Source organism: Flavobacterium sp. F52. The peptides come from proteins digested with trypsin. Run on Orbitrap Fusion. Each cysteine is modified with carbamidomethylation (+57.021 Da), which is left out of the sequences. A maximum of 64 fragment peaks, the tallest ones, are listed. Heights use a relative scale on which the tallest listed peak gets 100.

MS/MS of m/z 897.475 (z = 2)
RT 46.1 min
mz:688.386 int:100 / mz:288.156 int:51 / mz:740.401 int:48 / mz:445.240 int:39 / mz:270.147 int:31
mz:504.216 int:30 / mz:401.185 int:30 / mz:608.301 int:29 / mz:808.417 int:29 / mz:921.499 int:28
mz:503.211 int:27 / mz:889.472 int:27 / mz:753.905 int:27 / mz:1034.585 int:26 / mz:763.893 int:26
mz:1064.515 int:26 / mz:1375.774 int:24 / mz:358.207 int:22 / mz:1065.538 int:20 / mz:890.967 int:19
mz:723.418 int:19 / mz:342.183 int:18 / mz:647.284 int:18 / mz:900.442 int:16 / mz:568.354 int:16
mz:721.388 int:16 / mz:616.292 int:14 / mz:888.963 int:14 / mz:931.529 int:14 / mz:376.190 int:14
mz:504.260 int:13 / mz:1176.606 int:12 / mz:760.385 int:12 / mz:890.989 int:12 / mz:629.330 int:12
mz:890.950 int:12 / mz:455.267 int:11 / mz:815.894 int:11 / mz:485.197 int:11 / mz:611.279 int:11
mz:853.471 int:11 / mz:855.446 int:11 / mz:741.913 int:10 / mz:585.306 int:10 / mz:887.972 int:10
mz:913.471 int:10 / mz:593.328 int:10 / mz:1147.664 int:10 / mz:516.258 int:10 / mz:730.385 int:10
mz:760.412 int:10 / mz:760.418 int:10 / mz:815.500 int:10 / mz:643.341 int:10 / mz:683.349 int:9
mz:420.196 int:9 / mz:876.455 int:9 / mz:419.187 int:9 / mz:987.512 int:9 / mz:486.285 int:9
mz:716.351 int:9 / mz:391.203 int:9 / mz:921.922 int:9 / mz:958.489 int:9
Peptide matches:
1. SLSMPMLILSLYSPNK: 0.99
Mods: none
Formula: C81H136N18O23S2
Explained intensity: 51%
Measured neutral mass: 1792.935 Da
Peaks accounted for: y12++ (688.386) | b3 (288.156) | y4 (445.240) | b3-H2O (270.147) | b4-H2O (401.185) | y5 (608.301) | y7 (808.417) | y8 (921.499) | precursor-NH3++ iso1 (889.472) | y13++ (753.905) | y9 (1034.585) | y12 (1375.774) | y3 (358.207) | int. PML (342.183) | b6 (647.284) | int. PMLIL (568.354) | y6 (721.388) | precursor-NH3++ (888.963) | b7 (760.385) | int. PMLI (455.267) | b8-H2O (855.446) | y10 (1147.664) | b5 (516.258)